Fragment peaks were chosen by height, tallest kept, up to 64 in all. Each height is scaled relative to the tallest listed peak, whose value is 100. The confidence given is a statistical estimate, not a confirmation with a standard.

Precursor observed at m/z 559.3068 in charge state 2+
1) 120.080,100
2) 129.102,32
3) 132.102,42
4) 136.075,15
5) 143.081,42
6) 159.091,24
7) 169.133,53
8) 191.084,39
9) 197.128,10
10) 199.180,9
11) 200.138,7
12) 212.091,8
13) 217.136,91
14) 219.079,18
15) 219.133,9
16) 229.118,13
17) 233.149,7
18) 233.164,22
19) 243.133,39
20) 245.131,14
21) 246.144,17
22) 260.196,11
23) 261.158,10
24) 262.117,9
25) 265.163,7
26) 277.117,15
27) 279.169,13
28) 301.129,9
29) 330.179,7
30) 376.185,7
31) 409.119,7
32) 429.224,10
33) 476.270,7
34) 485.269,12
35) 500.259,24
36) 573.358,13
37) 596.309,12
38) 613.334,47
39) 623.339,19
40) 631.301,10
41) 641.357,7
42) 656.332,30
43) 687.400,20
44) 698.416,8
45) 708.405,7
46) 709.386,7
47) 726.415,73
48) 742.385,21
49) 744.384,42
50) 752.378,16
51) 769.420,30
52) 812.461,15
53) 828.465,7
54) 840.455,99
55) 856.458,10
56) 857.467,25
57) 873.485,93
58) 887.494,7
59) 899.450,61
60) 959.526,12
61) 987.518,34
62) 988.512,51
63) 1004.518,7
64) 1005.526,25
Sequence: IMWNKAIEL, 0.99
Mods: none
Chemical formula: C52H84N12O13S
Calculated mass: 1116.6002 Da
Explained intensity: 29%
Bond coverage: 7 of 8
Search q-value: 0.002
Interpreted peaks: 873.485 (y7); 217.136 (a2); 132.102 (y1); 744.384 (b6); 243.133 (y2-H2O); 857.467 (b7); 500.259 (int(WNKA)); 159.091 (W immonium); 687.400 (y6); 245.131 (b2); 573.358 (y5); 856.458 (y7-NH3); 429.224 (int(WNK)); 1004.518 (y8)

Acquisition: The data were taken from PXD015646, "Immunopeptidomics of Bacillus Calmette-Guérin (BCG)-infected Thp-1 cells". Sample conditions: organism: Homo sapiens infected with Mycobacterium bovis BCG; strain: THP-1; material: macrophage-like cells (PMA-differentiated); treatment: infection with BCG-GFP; extract: HLA class I-bound peptides (W6/32 immunoprecipitation); fraction: pooled odd HPLC fractions. The peptides were measured without protease digestion. These spectra were measured on Orbitrap Fusion Lumos.